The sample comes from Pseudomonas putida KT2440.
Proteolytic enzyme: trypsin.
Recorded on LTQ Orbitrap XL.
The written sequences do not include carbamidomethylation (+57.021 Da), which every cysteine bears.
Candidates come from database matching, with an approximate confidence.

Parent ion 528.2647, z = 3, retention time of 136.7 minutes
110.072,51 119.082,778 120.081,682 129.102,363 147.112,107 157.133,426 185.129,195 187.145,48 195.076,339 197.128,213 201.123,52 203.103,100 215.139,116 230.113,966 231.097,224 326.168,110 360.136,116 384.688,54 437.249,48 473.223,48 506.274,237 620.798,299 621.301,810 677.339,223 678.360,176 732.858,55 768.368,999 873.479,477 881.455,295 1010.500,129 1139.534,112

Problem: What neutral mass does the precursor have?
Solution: Using (m/z − 1.00728) × 3, the mass is 1581.772 Da.

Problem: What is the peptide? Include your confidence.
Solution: TQLTEEIFDCAKK (prob. 99%)

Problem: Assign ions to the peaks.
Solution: [(120.081, "immonium F"), (129.102, "y1-H2O+"), (147.112, "y1+"), (187.145, "LT-CO internal"), (197.128, "LT-H2O internal"), (203.103, "TE-CO internal"), (215.139, "LT internal"), (230.113, "b2+"), (231.097, "TE internal"), (326.168, "b3-NH3+"), (384.688, "y6++"), (473.223, "LTEE internal"), (506.274, "y4+"), (620.798, "y10++"), (621.301, "y5+"), (677.339, "y11++"), (732.858, "y12-NH3++"), (768.368, "y6+"), (881.455, "y7+"), (1010.500, "y8+"), (1139.534, "y9+")]

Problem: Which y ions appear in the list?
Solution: y1, y4, y5, y6, y7, y8, y9, y10 and y11.

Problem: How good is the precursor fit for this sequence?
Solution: Compared with the calculated m/z (528.2642), the error amounts to +0.9 ppm.

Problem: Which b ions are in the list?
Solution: b2.